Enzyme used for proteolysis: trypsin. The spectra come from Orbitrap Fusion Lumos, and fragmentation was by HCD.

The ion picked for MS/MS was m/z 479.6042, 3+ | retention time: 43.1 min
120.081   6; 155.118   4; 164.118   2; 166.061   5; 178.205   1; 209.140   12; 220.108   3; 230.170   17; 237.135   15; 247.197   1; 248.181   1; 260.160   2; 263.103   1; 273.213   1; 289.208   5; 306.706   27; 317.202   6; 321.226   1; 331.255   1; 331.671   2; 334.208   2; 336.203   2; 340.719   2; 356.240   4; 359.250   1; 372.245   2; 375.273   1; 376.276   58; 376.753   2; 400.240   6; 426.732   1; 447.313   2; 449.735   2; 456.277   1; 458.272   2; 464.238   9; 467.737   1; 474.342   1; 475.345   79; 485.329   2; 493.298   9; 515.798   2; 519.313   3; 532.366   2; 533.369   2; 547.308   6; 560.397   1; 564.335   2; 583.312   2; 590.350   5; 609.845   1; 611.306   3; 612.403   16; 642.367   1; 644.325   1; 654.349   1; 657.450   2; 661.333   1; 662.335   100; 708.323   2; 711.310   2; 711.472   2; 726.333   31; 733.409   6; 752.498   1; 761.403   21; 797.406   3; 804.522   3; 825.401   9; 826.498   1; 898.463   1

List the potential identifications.
* (tmt)-SM(ox)FDVHVK(tmt), probability 99%

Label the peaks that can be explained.
120.081  F immonium
209.140  internal VH-CO
230.170  cleaved tag
237.135  internal VH
263.103  internal FD
289.208  a1
306.706  y3^2
317.202  b1
336.203  internal VHV
356.240  y4^2
359.250  y1-NH3
376.276  y1
400.240  b2-CH4SO
458.272  prec-CH4SO^3
464.238  b2
475.345  y2
547.308  b3-CH4SO
583.312  a3
611.306  b3
612.403  y3
662.335  b4-CH4SO
708.323  b4-H2O
711.472  y4
726.333  b4
761.403  b5-CH4SO
797.406  a5
825.401  b5
826.498  y5
898.463  b6-CH4SO

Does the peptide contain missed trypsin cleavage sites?
None were missed.

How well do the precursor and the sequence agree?
The calculated m/z comes out at 479.6039, for an error of +0.6 ppm.

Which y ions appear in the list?
y1, y2, y3, y4 and y5.

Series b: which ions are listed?
b1, b2, b3, b4 and b5.